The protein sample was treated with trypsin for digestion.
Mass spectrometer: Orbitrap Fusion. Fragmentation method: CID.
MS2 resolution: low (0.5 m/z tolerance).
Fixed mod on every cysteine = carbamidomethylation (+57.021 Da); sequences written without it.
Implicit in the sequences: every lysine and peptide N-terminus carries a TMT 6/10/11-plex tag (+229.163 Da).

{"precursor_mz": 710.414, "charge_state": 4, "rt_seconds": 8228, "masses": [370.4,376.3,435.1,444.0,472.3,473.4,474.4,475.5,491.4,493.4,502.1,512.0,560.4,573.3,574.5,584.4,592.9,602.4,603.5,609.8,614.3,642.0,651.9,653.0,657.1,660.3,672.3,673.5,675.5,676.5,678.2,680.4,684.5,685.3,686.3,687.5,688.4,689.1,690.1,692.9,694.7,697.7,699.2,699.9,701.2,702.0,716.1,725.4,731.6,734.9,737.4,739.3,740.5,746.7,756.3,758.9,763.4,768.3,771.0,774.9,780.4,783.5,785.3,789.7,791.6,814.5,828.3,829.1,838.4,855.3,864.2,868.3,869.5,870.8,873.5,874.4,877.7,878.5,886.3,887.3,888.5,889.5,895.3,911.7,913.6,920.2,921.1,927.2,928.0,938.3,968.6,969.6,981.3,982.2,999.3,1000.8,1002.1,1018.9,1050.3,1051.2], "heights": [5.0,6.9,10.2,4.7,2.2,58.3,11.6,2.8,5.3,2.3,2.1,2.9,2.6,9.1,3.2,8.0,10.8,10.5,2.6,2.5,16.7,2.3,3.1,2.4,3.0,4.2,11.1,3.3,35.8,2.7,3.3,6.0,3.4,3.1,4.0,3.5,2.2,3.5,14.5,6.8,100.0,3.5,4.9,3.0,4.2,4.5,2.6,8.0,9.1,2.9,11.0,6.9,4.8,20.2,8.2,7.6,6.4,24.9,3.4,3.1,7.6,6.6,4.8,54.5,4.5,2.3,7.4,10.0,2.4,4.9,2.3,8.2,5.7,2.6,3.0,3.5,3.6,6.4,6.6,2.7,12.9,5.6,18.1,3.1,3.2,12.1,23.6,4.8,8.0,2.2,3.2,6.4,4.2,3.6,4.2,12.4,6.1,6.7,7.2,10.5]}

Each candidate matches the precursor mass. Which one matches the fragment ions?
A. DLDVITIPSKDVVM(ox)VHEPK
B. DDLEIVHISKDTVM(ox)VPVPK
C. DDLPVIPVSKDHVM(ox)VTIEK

A, DLDVITIPSKDVVM(ox)VHEPK.

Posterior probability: 99%
Labelled peaks: 473.4 y2; 789.7 b17+++; 746.7 b16+++; 614.3 y12+++; 474.4 y2 13C; 672.3 b4; 602.4 y3; 573.3 b3; 756.3 y16+++; 928.0 b13++; 739.3 y4; 376.3 y1; 673.5 b4 13C; 574.5 b3 13C; 603.5 y3 13C; 838.4 y5